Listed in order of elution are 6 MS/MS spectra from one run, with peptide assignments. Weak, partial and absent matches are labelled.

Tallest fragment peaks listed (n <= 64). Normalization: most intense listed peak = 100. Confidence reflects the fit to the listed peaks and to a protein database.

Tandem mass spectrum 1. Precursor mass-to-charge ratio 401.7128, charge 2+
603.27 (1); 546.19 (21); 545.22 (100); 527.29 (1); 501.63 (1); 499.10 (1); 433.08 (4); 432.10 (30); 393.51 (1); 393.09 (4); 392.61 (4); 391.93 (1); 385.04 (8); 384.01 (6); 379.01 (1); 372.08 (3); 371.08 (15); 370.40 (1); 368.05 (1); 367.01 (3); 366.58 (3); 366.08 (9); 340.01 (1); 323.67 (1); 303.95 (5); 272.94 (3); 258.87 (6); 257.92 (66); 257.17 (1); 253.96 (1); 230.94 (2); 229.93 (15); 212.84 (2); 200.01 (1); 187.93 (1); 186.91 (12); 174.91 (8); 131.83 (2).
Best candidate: unidentified

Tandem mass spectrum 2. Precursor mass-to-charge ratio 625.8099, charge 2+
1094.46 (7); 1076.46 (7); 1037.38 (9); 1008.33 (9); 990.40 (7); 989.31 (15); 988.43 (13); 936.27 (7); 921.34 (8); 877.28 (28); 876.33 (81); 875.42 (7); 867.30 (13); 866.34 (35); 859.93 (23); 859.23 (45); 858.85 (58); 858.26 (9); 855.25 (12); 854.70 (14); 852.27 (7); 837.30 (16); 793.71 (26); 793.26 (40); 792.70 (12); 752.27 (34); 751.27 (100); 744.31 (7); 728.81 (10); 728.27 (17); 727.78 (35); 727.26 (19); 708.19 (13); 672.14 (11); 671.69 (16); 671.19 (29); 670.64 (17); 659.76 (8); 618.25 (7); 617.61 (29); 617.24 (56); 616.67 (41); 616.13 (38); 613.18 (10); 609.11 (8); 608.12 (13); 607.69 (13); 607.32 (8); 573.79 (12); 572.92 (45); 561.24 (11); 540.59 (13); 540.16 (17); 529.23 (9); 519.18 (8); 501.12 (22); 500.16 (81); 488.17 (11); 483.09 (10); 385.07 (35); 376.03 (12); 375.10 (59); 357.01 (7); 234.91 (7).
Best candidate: RLDDFGGDISR (prob. 0.85)
Modifications: none | Elemental formula: C52H83N17O19 | Bonds covered: 5 of 10
Fragment matches: {"375.10": "y3", "376.03": "y3+i", "385.07": "b3", "483.09": "b4-NH3", "500.16": "b4", "501.12": "b4+i", "529.23": "y5-H2O", "616.67": "parent-H2O²⁺", "744.31": "b7-NH3", "751.27": "y7", "752.27": "y7+i", "858.26": "b8-H2O", "859.23": "b8-NH3", "866.34": "y8", "867.30": "y8+i", "876.33": "b8", "877.28": "b8+i", "989.31": "b9", "990.40": "b9+i", "1094.46": "y10"}

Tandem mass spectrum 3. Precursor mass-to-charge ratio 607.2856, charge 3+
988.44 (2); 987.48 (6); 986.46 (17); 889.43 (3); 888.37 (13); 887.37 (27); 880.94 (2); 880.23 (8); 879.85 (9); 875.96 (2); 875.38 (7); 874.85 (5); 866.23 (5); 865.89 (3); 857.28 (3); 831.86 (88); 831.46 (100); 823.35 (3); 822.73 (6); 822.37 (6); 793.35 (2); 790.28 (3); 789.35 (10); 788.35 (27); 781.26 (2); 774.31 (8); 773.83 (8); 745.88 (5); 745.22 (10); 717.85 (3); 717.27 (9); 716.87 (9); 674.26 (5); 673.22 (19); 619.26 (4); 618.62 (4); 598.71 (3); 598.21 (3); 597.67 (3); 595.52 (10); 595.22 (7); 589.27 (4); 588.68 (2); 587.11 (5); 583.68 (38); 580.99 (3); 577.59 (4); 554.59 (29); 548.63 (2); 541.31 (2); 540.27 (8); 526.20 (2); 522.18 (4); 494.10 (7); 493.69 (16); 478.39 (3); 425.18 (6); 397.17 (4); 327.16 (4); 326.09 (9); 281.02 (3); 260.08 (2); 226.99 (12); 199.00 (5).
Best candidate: ASNGGPVADFDRDEELK (prob. 0.95)
Modifications: none | Elemental formula: C76H118N22O30 | Bonds covered: 5 of 16
Fragment matches: {"554.59": "y15³⁺", "583.68": "y9²⁺ or y16³⁺", "619.26": "y10²⁺", "717.27": "y12²⁺", "745.88": "y13²⁺", "774.31": "y14²⁺", "831.46": "y15²⁺", "887.37": "y7-NH3", "888.37": "y7-NH3+i"}

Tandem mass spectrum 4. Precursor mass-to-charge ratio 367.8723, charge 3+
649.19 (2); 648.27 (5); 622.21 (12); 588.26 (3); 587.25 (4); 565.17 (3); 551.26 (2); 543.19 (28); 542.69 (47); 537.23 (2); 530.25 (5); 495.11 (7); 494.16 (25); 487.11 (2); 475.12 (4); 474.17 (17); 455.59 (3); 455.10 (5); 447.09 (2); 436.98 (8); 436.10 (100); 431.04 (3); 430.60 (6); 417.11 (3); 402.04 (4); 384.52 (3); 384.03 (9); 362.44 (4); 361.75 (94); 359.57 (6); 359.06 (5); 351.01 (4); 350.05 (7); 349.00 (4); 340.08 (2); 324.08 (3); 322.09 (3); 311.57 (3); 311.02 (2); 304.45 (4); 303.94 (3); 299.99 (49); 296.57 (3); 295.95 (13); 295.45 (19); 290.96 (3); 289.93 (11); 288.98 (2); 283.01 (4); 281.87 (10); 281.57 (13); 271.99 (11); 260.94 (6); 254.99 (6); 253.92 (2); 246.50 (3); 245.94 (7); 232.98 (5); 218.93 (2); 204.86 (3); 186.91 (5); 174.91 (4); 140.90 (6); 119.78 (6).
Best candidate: no confident match

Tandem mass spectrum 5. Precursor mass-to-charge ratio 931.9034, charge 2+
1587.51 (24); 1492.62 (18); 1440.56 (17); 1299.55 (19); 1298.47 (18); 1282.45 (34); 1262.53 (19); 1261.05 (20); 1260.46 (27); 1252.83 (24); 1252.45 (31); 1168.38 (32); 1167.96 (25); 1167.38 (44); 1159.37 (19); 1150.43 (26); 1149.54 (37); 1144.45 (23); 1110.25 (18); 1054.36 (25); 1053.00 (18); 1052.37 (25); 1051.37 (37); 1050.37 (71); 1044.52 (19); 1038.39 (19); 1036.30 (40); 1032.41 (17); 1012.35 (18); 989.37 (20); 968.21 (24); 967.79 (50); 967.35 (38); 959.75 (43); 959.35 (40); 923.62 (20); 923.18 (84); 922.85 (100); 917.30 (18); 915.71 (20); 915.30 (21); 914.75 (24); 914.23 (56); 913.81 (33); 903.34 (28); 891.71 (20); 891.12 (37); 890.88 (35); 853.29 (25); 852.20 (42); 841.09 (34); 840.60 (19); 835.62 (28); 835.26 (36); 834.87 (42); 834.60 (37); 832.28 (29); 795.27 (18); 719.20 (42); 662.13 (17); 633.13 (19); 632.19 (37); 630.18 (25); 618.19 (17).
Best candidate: QFM[+15.9949]SADEWGYWIEGK (prob. 0.65); NFM[+15.9949]TADEWGYWIEGK (prob. 0.15)
Different peptides fit this precursor.
Fragment matches for the first candidate: {"632.19": "y5", "633.13": "y5+i", "795.27": "y6", "852.20": "y7", "853.29": "y7+i", "922.85": "parent-H2O²⁺", "1038.39": "y8", "1167.38": "y9", "1282.45": "y10", "1440.56": "y12", "1587.51": "y13"}

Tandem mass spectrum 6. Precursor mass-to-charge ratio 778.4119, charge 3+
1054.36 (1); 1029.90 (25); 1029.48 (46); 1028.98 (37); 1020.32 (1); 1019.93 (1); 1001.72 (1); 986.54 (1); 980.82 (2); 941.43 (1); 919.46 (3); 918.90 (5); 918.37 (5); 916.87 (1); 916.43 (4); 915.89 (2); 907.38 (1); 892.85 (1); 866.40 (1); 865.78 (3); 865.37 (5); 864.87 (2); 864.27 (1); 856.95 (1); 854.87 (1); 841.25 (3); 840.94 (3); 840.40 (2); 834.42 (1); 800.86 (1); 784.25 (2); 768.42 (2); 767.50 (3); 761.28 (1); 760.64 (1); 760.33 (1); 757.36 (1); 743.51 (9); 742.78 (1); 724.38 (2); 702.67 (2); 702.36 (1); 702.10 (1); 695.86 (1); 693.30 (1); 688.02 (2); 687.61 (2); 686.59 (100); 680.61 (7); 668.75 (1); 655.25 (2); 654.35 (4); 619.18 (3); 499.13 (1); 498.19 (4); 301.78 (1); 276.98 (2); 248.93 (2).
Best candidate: YLPETGEEIYHSFLGVPILR (prob. 0.90)
Modifications: none | Elemental formula: C110H165N25O31 | Bonds covered: 7 of 19
Fragment matches: {"276.98": "b2", "498.19": "y4", "499.13": "y4+i", "654.35": "y6", "655.25": "y6+i", "686.59": "y18³⁺", "767.50": "y7", "768.42": "y7+i", "840.40": "b14²⁺", "865.37": "y15²⁺", "915.89": "y16²⁺", "918.37": "b16²⁺", "980.82": "y17²⁺", "1029.48": "y18²⁺"}

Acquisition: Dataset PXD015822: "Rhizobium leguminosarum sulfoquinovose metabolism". Biological source: Rhizobium cf. leguminosarum. Whole-cell lysates in SDS buffer, acetone precipitation, urea/thiourea resuspension, TCEP reduction, chloroacetamide alkylation, overnight trypsin digestion, C18 StageTip cleanup; label-free DDA on LTQ Orbitrap Elite. Recorded for this sample: material: whole cell lysate; treatment: sulfoquinovose. Protease: trypsin. Peptides were fragmented with CID and the spectra were recorded on LTQ Orbitrap Elite. Expect fragment mass errors of up to 0.5 m/z.